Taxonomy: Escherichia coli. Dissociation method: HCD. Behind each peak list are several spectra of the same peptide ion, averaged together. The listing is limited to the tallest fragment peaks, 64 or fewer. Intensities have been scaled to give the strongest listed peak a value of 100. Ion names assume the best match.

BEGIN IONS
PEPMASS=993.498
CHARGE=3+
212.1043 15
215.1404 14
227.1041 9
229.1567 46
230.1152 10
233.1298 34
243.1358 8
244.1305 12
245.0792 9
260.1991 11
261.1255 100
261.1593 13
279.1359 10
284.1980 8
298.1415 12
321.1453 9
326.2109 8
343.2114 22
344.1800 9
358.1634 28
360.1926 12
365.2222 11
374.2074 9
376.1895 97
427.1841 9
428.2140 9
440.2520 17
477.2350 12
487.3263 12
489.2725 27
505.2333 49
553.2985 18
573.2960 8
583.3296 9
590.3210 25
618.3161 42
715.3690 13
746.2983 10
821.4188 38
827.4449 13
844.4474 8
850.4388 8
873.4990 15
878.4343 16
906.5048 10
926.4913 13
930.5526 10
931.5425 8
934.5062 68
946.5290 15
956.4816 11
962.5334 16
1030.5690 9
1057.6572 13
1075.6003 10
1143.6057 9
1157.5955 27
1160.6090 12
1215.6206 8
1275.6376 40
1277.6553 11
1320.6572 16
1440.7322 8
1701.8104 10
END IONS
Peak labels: y2 (260.20), y4 (487.33), b7 (821.42), a8 (906.50), y8 (930.55), y8 iso1 (931.54), b8 (934.51), b10-NH3 (1143.61), b10 (1160.61), b11 (1275.64), b15 (1701.81)
Putative IDs: {"INILDHDIPEDPAEEW[Trioxidation]LGSWINLLK": "fairly confident"}
Modifications: trioxidation on W16; Formula: C135H204N32O44; Bonds covered: 8 of 24; Stretches of unproven order: I1-D7, P9-E10, P12-E15, W16-L17, G18-I21, N22-L23, L24-K25